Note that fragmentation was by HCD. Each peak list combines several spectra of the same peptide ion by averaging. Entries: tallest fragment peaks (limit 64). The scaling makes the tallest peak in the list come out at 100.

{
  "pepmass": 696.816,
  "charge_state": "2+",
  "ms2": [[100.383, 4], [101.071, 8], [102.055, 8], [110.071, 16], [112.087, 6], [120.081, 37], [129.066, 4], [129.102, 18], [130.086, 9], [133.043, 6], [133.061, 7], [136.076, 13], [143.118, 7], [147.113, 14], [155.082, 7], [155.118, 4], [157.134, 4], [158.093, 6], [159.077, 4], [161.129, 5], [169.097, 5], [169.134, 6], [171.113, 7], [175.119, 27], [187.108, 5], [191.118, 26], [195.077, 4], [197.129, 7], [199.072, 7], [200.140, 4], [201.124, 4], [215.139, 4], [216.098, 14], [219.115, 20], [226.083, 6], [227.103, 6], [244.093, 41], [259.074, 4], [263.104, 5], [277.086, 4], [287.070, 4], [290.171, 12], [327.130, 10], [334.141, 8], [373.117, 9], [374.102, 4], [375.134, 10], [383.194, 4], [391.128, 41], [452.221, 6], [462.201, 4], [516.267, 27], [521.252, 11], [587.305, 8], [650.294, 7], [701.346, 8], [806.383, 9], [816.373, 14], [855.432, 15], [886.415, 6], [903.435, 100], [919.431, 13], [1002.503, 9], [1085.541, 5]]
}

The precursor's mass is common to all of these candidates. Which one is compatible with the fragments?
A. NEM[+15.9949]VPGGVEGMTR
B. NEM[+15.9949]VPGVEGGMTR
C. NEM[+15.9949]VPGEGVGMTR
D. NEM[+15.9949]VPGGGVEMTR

Choice B (NEM[+15.9949]VPGVEGGMTR). The counts of b and y ions that match are 7 for A, 9 for B, 7 for C and 7 for D.

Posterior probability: 99%
Marked peaks: [(175.12, "y1"), (521.25, "y5"), (650.29, "y6"), (806.38, "y8"), (903.44, "y9"), (452.22, "y9^2"), (1002.50, "y10"), (244.09, "b2"), (391.13, "b3"), (158.09, "y1-NH3"), (886.42, "y9-NH3"), (1085.54, "y11-CH4SO"), (226.08, "b2-H2O"), (327.13, "b3-CH4SO"), (373.12, "b3-H2O"), (374.10, "b3-NH3"), (216.10, "a2"), (155.08, "internal-PG"), (169.13, "internal-VP-CO"), (197.13, "internal-VP"), (259.07, "internal-EM[+15.9949]-H2O"), (277.09, "internal-EM[+15.9949]"), (375.13, "internal-EGGM"), (383.19, "internal-PGVE"), (102.06, "E immonium"), (112.09, "R-NH3 immonium")]